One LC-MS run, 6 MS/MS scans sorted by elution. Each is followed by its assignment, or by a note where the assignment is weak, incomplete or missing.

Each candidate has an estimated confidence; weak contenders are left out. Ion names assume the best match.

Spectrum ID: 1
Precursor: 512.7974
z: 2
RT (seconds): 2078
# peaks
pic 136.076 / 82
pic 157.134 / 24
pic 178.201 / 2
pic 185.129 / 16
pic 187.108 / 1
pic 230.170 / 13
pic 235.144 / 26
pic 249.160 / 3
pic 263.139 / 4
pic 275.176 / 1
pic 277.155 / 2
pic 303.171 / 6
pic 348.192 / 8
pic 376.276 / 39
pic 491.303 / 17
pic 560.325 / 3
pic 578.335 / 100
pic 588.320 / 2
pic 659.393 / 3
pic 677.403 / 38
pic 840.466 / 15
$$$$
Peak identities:
y(1): 376.276
y(2): 491.303
y(3): 578.335
y(4): 677.403
y(5): 840.466
b(2): 185.129
b(3): 348.192
y(3)-H2O: 560.325
y(4)-H2O: 659.393
a(2): 157.134
internal VS: 187.108
internal YV-CO: 235.144
internal LY-CO: 249.160
internal YV: 263.139
internal LY: 277.155
imm Y: 136.076
cleaved tag: 230.170
Peptide call: ALYVSDK(+229.16) (prob. 99%)
Mods: a TMT 6/10/11-plex tag on K7
Formula: C44[13C]4H78N9[15N]O14
Mass error: -0.1 ppm
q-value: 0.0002

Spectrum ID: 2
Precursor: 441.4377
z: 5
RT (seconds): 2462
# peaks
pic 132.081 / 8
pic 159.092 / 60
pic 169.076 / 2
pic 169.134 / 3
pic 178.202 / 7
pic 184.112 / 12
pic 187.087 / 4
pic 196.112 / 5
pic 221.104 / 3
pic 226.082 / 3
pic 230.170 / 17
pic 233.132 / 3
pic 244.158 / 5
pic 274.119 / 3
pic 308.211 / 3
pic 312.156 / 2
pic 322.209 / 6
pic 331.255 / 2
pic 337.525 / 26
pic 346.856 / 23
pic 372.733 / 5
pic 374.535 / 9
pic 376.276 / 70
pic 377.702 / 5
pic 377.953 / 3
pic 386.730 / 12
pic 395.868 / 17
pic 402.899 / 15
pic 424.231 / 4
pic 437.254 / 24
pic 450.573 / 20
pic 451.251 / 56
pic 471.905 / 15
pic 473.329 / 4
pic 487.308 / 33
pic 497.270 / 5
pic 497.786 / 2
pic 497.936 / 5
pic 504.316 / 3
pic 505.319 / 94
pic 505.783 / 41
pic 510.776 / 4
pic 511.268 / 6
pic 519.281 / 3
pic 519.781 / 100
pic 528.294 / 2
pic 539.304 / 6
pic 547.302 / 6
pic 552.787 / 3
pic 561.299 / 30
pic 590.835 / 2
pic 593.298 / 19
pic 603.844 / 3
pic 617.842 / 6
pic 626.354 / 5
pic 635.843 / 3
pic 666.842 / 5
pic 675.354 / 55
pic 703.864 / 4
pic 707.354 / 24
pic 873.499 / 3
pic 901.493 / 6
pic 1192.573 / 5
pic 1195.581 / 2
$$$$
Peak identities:
y(1): 376.276
y(2): 505.319
b(3) 2+: 322.209
b(4) 2+: 386.730
b(5): 901.493
b(5) 2+: 451.251
b(6) 2+: 519.781
b(6) 3+: 346.856
b(7) 2+: 593.298
b(7) 3+: 395.868
b(9) 2+: 707.354
b(9) 3+: 471.905
y(2)-H2O: 487.308
y(2)-H2O 2+: 244.158
b(6)-H2O 2+: 510.776
b(6)-NH3 2+: 511.268
a(5): 873.499
imm W: 159.092
cleaved tag: 230.170
Peptide call: RK(+229.16)EEEHM(+15.99)IDWVEK(+229.16) (prob. 99%)
Mods: a TMT 6/10/11-plex tag on K2, oxidation on M7 and a TMT 6/10/11-plex tag on K13
Formula: C91[13C]8H157N23[15N]2O29S
Mass error: +0.6 ppm
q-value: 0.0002

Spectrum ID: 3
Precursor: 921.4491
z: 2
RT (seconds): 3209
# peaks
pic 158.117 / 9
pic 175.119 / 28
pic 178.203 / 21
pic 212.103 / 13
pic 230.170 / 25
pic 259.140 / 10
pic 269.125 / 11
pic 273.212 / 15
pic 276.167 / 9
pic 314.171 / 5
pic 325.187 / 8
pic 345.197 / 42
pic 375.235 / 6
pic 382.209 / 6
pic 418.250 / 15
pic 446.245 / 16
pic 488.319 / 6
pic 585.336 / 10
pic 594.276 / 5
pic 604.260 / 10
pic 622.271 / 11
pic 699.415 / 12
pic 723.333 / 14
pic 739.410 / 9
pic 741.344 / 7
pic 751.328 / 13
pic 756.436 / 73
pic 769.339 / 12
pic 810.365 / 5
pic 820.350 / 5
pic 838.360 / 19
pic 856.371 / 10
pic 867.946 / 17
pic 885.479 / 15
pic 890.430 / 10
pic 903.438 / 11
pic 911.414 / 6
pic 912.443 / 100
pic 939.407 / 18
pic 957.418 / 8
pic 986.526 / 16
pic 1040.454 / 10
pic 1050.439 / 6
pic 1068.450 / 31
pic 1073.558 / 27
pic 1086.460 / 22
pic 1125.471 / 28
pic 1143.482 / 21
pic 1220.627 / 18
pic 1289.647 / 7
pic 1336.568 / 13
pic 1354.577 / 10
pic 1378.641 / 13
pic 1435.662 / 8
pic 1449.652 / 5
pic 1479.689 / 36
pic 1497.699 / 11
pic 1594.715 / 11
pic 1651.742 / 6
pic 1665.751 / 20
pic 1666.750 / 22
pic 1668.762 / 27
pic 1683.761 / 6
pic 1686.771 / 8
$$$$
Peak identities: nothing assigned
Peptide call: unassigned

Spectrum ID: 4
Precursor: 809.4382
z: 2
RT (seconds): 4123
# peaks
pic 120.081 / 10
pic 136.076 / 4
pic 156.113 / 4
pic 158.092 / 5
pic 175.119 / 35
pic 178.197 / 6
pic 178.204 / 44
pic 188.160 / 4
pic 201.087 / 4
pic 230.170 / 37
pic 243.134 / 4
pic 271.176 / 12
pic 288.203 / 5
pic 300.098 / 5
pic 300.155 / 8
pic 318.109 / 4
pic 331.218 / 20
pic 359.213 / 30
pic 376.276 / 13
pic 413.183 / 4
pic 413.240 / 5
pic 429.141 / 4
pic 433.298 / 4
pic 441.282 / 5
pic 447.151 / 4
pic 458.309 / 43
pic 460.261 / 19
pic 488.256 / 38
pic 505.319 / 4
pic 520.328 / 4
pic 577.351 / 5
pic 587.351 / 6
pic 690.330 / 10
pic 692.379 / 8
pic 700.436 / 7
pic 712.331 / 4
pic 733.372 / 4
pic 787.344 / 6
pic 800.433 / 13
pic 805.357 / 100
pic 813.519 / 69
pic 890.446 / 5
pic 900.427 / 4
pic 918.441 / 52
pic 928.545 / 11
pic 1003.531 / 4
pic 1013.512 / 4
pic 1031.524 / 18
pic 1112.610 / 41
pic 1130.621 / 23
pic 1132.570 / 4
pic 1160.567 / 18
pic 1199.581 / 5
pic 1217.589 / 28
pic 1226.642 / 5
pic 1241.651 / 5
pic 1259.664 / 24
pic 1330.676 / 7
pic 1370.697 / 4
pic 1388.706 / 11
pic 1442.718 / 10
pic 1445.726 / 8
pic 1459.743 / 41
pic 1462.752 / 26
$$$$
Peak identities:
y(1): 175.119
y(2): 288.203
y(4): 458.309
y(5): 587.351
y(6): 700.436
y(7): 813.519
y(8): 928.545
y(9): 1130.621
y(10): 1259.664
b(1): 359.213
b(2): 488.256
b(3): 690.330
b(4): 805.357
b(5): 918.441
b(6): 1031.524
b(7): 1160.567
b(8): 1217.589
b(9): 1330.676
y(1)-NH3: 158.092
y(2)-NH3: 271.176
y(4)-NH3: 441.282
y(9)-H2O: 1112.610
y(10)-H2O: 1241.651
b(4)-H2O: 787.344
b(5)-H2O: 900.427
b(6)-H2O: 1013.512
b(8)-H2O: 1199.581
a(1): 331.218
a(2): 460.261
a(5): 890.446
a(6): 1003.531
a(7): 1132.570
precursor-H2O 2+: 800.433
internal IE: 243.134
internal IEG: 300.155
internal W(+15.99)D: 318.109
internal IIEG: 413.240
internal EW(+15.99)D-H2O: 429.141
internal EW(+15.99)D: 447.151
cleaved tag: 230.170
Peptide call: (+229.16)-EEW(+15.99)DIIEGLIR (prob. 90%)
Mods: a TMT 6/10/11-plex tag on the N-terminus and oxidation on W3
Formula: C70[13C]4H117N16[15N]O23
Mass error: +0.4 ppm
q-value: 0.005

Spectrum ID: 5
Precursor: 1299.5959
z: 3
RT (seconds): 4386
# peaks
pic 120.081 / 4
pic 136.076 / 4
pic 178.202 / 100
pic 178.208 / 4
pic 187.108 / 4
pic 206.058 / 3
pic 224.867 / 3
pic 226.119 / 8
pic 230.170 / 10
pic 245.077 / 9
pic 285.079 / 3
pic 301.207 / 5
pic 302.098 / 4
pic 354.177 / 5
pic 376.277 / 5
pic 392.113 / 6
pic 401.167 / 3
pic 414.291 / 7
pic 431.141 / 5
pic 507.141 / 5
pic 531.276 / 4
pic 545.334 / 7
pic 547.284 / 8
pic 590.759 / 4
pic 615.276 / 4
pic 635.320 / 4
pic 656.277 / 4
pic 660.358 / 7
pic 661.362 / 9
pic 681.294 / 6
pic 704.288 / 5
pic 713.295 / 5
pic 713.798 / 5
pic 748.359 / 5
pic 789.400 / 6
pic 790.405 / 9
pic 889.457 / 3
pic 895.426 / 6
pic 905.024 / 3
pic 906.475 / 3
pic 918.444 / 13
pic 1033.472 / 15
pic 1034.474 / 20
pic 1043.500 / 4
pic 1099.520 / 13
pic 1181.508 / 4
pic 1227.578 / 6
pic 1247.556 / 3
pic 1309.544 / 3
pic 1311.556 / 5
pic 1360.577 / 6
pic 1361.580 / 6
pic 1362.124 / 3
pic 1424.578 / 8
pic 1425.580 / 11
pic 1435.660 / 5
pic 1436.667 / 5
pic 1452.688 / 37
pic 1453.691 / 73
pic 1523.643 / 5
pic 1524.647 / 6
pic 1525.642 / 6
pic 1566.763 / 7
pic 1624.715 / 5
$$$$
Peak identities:
y(5): 547.284
y(7): 748.359
y(8): 895.426
y(10): 1099.520
y(11): 1227.578
y(13): 1452.688
y(18) 2+: 1043.500
b(1): 301.207
b(2): 414.291
b(3): 545.334
b(4): 660.358
b(5): 789.400
b(6): 918.444
b(7): 1033.472
b(9): 1309.544
b(10): 1424.578
b(11): 1523.643
y(13)-NH3: 1435.660
b(10)-CH4SO: 1360.577
internal DAD: 302.098
internal PQQ: 354.177
internal EDM(+15.99): 392.113
internal VDAD: 401.167
internal DADE: 431.141
internal DM(+15.99)ED: 507.141
imm F: 120.081
imm Y: 136.076
cleaved tag: 230.170
b(4) M+1: 661.362
b(5) M+1: 790.405
b(7) M+1: 1034.474
b(10)-CH4SO M+1: 1361.580
b(10) M+1: 1425.580
y(13)-NH3 M+1: 1436.667
y(13) M+1: 1453.691
b(11) M+1: 1524.647
b(11) M+2: 1525.642
Peptide call: (+229.16)-ALMDEEDM(+15.99)EDVVDADEYLIPQQGFFNSPSTSR with an M+3 precursor (prob. 99%)
Mods: a TMT 6/10/11-plex tag on the N-terminus and oxidation on M8
Formula: C164[13C]4H254N39[15N]O62S2

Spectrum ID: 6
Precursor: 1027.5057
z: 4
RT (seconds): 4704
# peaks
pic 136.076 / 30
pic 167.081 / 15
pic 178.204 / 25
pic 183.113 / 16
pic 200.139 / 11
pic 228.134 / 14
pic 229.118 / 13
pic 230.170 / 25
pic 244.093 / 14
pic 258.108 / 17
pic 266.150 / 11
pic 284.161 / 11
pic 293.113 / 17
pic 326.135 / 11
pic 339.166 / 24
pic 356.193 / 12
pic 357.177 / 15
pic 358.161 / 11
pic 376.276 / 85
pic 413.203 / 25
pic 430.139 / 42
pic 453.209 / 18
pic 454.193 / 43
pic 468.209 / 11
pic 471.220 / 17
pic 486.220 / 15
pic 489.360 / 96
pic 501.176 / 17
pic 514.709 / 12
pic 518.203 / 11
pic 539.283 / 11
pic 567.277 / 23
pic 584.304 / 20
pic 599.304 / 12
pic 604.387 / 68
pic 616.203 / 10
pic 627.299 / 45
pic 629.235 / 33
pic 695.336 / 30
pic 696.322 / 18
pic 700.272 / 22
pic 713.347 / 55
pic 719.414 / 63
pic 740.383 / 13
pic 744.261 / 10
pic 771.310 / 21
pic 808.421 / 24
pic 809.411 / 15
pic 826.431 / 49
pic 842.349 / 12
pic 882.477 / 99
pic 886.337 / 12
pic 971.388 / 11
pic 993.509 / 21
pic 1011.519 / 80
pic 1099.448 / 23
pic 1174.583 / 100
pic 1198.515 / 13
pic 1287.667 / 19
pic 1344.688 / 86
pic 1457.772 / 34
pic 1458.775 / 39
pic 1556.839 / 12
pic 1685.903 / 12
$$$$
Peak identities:
y(1): 376.276
y(2): 489.360
y(3): 604.387
y(4): 719.414
y(5): 882.477
y(6): 1011.519
y(7): 1174.583
y(8): 1287.667
y(9): 1344.688
y(10): 1457.772
y(11): 1556.839
b(2): 228.134
b(3): 356.193
b(4): 471.220
b(5): 584.304
b(6): 713.347
b(7): 826.431
y(6)-H2O: 993.509
b(3)-NH3: 339.166
b(4)-H2O: 453.209
b(4)-NH3: 454.193
b(5)-NH3: 567.277
b(6)-H2O: 695.336
b(6)-NH3: 696.322
b(7)-H2O: 808.421
b(7)-NH3: 809.411
a(2): 200.139
internal DL: 229.118
internal QD: 244.093
internal AEG: 258.108
internal PSV-H2O: 266.150
internal PSV: 284.161
internal YE: 293.113
internal QDL: 357.177
internal DLE: 358.161
internal PSVE: 413.203
internal DPC(+57.02)G: 430.139
internal QDLE: 486.220
internal PC(+57.02)GDA: 501.176
internal PSVEVD: 627.299
internal PC(+57.02)GDAQ: 629.235
imm Y: 136.076
cleaved tag: 230.170
y(10) M+1: 1458.775
Peptide call: QVQDLELPSVEVDPC(+57.02)GDAQAAAEGAVLGLYEYDDLK(+229.16) (prob. 90%)
Mods: carbamidomethylation on C15 and a TMT 6/10/11-plex tag on K36
Formula: C176[13C]4H281N42[15N]O64S
Mass error: +1.4 ppm
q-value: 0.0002

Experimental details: Taxonomy: Mus musculus. Experimental condition: run type: fraction series; material: liver; genotype: Hlcs floxed; time: 24 h fasted; tmt mix: eGFP-injected control and iCre-injected Hlcs liver knockout; fraction: 19. Enzymatic digestion was performed using trypsin. Acquisition details: instrument Orbitrap Fusion Lumos, fragmentation HCD.